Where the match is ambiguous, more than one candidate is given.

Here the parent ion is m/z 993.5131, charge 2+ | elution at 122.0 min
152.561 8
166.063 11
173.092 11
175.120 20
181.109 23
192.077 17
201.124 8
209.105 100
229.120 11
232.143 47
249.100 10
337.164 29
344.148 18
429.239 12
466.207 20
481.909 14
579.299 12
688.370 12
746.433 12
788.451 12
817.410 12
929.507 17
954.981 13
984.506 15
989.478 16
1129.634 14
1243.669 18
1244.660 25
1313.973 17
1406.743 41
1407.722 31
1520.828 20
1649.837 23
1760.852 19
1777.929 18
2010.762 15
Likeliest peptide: AHQEIYN[+0.9840]SLLQVLEDGR
How sure: likely, 80%
Other candidates: AHQEIYNSLLQVLEDGR via the M+1 peak [long shot, 5%]
Protein: ATP-dependent Clp protease ATP-binding subunit ClpC1 (clpC1, A0R574); Residues: 630-646; Measured neutral mass: 1985.012 Da
Fragment annotation for the leading candidate: y1+ 175.120, a2+ 181.109, internal SL 201.124, b2+ 209.105, y2+ 232.143, b3+ 337.164, internal N[+0.9840]SLL 429.239, b4+ 466.207, b5+ 579.299, y6+ 688.370, y8+ 929.507, p-H2O++ 984.506, y10+ 1129.634, y11+ 1244.660, y12+ 1407.722, y14+ 1649.837, y15+ 1777.929

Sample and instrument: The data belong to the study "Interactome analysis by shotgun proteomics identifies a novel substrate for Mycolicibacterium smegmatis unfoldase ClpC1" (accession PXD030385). Sample species: Mycolicibacterium smegmatis MC2 155. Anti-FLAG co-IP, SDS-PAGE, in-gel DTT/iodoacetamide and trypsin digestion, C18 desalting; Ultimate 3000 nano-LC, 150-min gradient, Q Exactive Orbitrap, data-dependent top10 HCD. Recorded for this sample: strain: MC2155; treatment: anti-FLAG co-immunoprecipitation. Digest: trypsin. These spectra were measured on Q Exactive.